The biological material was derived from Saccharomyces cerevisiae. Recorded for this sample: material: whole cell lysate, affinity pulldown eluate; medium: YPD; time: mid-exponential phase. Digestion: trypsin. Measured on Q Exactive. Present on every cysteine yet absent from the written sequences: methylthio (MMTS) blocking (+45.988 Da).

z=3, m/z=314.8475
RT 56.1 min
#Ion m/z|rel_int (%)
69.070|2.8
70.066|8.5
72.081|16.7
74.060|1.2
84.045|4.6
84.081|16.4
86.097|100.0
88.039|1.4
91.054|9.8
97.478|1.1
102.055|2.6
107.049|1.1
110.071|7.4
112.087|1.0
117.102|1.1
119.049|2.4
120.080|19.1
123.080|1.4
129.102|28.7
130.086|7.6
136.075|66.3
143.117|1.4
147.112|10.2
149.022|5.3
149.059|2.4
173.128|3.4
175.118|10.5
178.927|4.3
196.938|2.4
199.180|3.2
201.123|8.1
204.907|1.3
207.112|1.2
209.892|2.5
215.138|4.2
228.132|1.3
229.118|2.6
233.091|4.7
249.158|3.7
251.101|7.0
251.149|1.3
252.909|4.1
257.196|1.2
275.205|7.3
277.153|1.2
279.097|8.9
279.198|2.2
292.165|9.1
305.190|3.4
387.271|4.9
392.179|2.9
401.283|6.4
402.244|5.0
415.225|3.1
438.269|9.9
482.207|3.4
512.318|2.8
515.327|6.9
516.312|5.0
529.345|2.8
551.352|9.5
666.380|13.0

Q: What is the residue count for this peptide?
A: Length: 7 residues.

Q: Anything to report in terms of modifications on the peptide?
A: Nope.

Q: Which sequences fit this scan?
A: LYDIYKK, probability 0.99

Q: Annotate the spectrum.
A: 147.112 (y1) | 74.060 (y1^2) | 275.205 (y2) | 438.269 (y3) | 551.352 (y4) | 666.380 (y5) | 415.225 (y6^2) | 277.153 (b2) | 392.179 (b3) | 129.102 (y1-18) | 130.086 (y1-17) | 257.196 (y2-18) | 249.158 (a2) | 201.123 (internal DI-28) | 229.118 (internal DI) | 251.101 (internal YD-28) | 279.097 (internal YD) | 292.165 (internal YK) | 84.081 (Imm-K-17) | 86.097 (Imm-L/I) | 88.039 (Imm-D) | 136.075 (Imm-Y)

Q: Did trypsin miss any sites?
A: The chain stayed uncut after K6, which makes 1.

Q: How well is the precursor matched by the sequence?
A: Theoretical m/z = 314.8480, thus error = -1.6 ppm.